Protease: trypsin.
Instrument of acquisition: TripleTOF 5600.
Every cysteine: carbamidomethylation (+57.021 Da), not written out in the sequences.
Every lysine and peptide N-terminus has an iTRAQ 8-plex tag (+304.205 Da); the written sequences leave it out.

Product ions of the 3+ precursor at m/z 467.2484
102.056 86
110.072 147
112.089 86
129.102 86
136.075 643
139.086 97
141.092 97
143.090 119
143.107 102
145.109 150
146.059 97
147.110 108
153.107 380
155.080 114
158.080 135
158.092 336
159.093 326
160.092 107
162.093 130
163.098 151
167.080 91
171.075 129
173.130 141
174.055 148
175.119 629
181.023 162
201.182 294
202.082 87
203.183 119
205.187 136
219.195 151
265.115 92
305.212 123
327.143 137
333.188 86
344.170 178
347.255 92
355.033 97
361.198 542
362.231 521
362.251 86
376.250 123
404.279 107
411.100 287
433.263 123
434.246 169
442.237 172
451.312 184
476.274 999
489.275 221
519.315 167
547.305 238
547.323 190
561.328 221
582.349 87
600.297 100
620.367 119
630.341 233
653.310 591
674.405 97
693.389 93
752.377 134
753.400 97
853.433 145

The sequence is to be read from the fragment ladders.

The precursor ion (m/z 467.2484, charge 3+) has a neutral mass of 1398.723 Da.

Here is the y series, read from the C-terminus and starting from water plus a proton (19.018):
y1 175.119: +156.101 = R
y2 361.198: +186.079 = W
y4 653.310: +292.112 = a gap consistent with E + Y
y5 752.377: +99.067 = V
y6 853.433: +101.056 = T
Mass difference, last y ion to MH+: 546.30 = a gap consistent with N + Q, after taking off the terminal +304.21

b ladder from the N-terminus, baseline proton = 1.007:
b1 362.231: +361.224 = G with the terminal +304.21
b2 476.274: +114.043 = N
b3 547.323: +71.049 = A

Sequence with mass gaps: GNATV[292.112]WR.

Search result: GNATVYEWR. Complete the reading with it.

292.112 Da is YE, whose residues add up to 292.106.
The whole peptide comes to 1398.720 Da, against 1398.723 measured.

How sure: good
Peaks accounted for:
102.056 E immonium
136.075 Y immonium
158.092 y1-NH3
159.093 W immonium
175.119 y1
305.212 whole tag
344.170 y2-NH3
361.198 y2
362.231 b1
476.274 b2
519.315 a3
547.323 b3
630.341 b4-H2O
653.310 y4
752.377 y5
853.433 y6